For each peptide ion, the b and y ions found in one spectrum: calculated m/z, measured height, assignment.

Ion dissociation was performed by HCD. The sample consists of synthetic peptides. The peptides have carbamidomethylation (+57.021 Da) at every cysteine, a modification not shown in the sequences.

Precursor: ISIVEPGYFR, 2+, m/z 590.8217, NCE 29
(175.119,4) [y_1]
(201.123,25) [b_2]
(314.207,11) [b_3]
(320.166,6) [y_5++]
(322.187,4) [y_2]
(413.276,5) [b_4]
(490.764,1) [y_8++]
(542.272,4) [y_4]
(639.325,100) [y_5]
(768.367,53) [y_6]
(867.436,59) [y_7]
(980.520,23) [y_8]
(1067.552,26) [y_9]

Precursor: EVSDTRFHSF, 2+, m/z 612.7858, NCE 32
(166.086,15) [y_1]
(229.118,17) [b_2]
(253.118,29) [y_2]
(390.177,7) [y_3]
(397.701,12) [y_6++]
(455.214,3) [y_7++]
(486.730,16) [b_8++]
(498.730,18) [y_8++]
(530.246,24) [b_9++]
(537.246,4) [y_4]
(548.265,11) [y_9++]
(688.326,9) [b_6]
(693.347,4) [y_5]
(794.394,52) [y_6]
(835.394,15) [b_7]
(909.421,16) [y_7]
(972.453,17) [b_8]
(996.453,100) [y_8]
(1095.522,4) [y_9]

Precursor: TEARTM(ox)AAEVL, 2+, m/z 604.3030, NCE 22
(132.102,7) [y_1]
(231.098,5) [b_2]
(231.170,28) [y_2]
(302.135,1) [b_3]
(353.663,1) [b_6++]
(360.213,4) [y_3]
(389.182,3) [b_7++]
(424.700,10) [b_8++]
(431.250,2) [y_4]
(458.236,1) [b_4]
(489.221,100) [b_9++]
(502.287,1) [y_5]
(538.756,84) [b_10++]
(559.283,1) [b_5]
(649.323,1) [y_6]
(706.319,4) [b_6]
(750.370,1) [y_7]
(777.356,5) [b_7]
(848.393,15) [b_8]
(906.471,1) [y_8]
(977.436,90) [b_9]
(1076.504,15) [b_10]

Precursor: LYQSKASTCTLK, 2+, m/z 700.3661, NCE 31
(147.113,26) [y_1]
(260.197,16) [y_2]
(277.155,44) [b_2]
(361.245,10) [y_3]
(405.213,36) [b_3]
(440.232,1) [b_8++]
(454.747,5) [y_8++]
(492.245,13) [b_4]
(498.263,8) [y_9++]
(520.247,1) [b_9++]
(521.275,11) [y_4]
(562.292,60) [y_10++]
(570.771,2) [b_10++]
(620.340,6) [b_5]
(622.323,15) [y_5]
(627.313,1) [b_11++]
(643.824,83) [y_11++]
(691.377,43) [b_6]
(709.355,47) [y_6]
(778.409,4) [b_7]
(780.392,100) [y_7]
(879.457,2) [b_8]
(908.487,39) [y_8]
(995.519,97) [y_9]
(1039.488,2) [b_9]
(1123.578,37) [y_10]
(1140.535,7) [b_10]
(1253.620,4) [b_11]
(1286.641,3) [y_11]

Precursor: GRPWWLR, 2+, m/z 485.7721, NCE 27
(175.119,46) [y_1]
(214.130,46) [b_2]
(288.203,3) [y_2]
(342.174,4) [b_5++]
(379.211,46) [y_5++]
(398.716,3) [b_6++]
(457.261,17) [y_6++]
(474.282,7) [y_3]
(497.262,5) [b_4]
(660.362,4) [y_4]
(683.341,19) [b_5]
(757.414,100) [y_5]
(796.425,34) [b_6]

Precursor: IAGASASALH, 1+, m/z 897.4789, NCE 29
(156.077,80) [y_1]
(185.128,3) [b_2]
(242.150,7) [b_3]
(269.161,63) [y_2]
(313.187,13) [b_4]
(340.198,47) [y_3]
(400.219,11) [b_5]
(427.230,63) [y_4]
(471.256,26) [b_6]
(498.267,23) [y_5]
(558.288,36) [b_7]
(585.299,34) [y_6]
(629.325,100) [b_8]
(656.336,10) [y_7]
(713.358,43) [y_8]
(742.409,52) [b_9]
(784.395,16) [y_9]

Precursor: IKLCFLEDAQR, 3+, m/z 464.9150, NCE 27
(152.092,1) [y_2++]
(175.119,9) [y_1]
(187.611,2) [y_3++]
(242.186,5) [b_2]
(245.124,3) [y_4++]
(258.154,1) [b_4++]
(303.178,11) [y_2]
(309.646,1) [y_5++]
(331.688,6) [b_5++]
(355.270,2) [b_3]
(374.215,34) [y_3]
(388.230,2) [b_6++]
(439.722,1) [y_7++]
(452.752,1) [b_7++]
(489.242,79) [y_4]
(510.265,1) [b_8++]
(515.301,7) [b_4]
(519.737,1) [y_8++]
(576.279,1) [y_9++]
(618.284,100) [y_5]
(640.327,17) [y_10++]
(662.369,38) [b_5]
(731.368,14) [y_6]
(775.453,11) [b_6]
(878.437,5) [y_7]
(904.496,1) [b_7]
(1019.523,1) [b_8]
(1038.467,2) [y_8]
(1151.551,1) [y_9]

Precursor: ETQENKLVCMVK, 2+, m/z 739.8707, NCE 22
(147.113,48) [y_1]
(246.181,24) [y_2]
(377.222,10) [y_3]
(488.199,11) [b_4]
(537.252,68) [y_4]
(551.763,11) [b_9++]
(617.284,14) [b_10++]
(624.826,55) [y_10++]
(636.321,26) [y_5]
(666.818,12) [b_11++]
(675.349,100) [y_11++]
(749.405,39) [y_6]
(843.421,23) [b_7]
(877.500,7) [y_7]
(942.489,33) [b_8]
(991.543,41) [y_8]
(1102.520,11) [b_9]
(1120.585,26) [y_9]
(1233.560,10) [b_10]
(1332.629,28) [b_11]

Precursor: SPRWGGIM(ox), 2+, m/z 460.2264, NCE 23
(166.053,80) [y_1]
(185.092,2) [b_2]
(279.137,7) [y_2]
(321.161,1) [b_6++]
(336.159,3) [y_3]
(341.193,6) [b_3]
(368.184,1) [y_6++]
(377.703,3) [b_7++]
(393.180,3) [y_4]
(416.710,9) [y_7++]
(527.273,5) [b_4]
(579.260,5) [y_5]
(584.294,7) [b_5]
(641.315,13) [b_6]
(735.361,6) [y_6]
(754.399,100) [b_7]
(832.413,1) [y_7]

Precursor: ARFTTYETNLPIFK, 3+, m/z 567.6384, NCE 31
(147.113,16) [y_1]
(228.146,3) [b_2]
(252.663,5) [y_4++]
(294.181,38) [y_2]
(309.205,1) [y_5++]
(370.690,1) [b_6++]
(375.214,1) [b_3]
(407.265,7) [y_3]
(416.750,1) [y_7++]
(435.211,2) [b_7++]
(476.262,11) [b_4]
(485.735,3) [b_8++]
(504.318,100) [y_4]
(577.309,67) [b_5]
(599.299,3) [b_10++]
(617.402,25) [y_5]
(731.445,29) [y_6]
(740.373,48) [b_6]
(832.493,44) [y_7]
(869.415,38) [b_7]
(961.535,14) [y_8]
(970.463,6) [b_8]
(1084.506,11) [b_9]
(1124.599,1) [y_9]
(1197.590,1) [b_10]

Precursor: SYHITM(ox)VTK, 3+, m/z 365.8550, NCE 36
(147.113,100) [y_1]
(248.160,58) [y_2]
(347.229,19) [y_3]
(388.162,62) [b_3]
(501.246,5) [b_4]
(595.312,6) [y_5]

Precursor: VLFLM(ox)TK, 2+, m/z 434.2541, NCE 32
(147.113,5) [y_1]
(213.160,30) [b_2]
(248.160,14) [y_2]
(328.178,3) [y_5++]
(360.228,1) [b_3]
(384.720,1) [y_6++]
(395.196,34) [y_3]
(508.280,36) [y_4]
(655.348,100) [y_5]
(768.432,24) [y_6]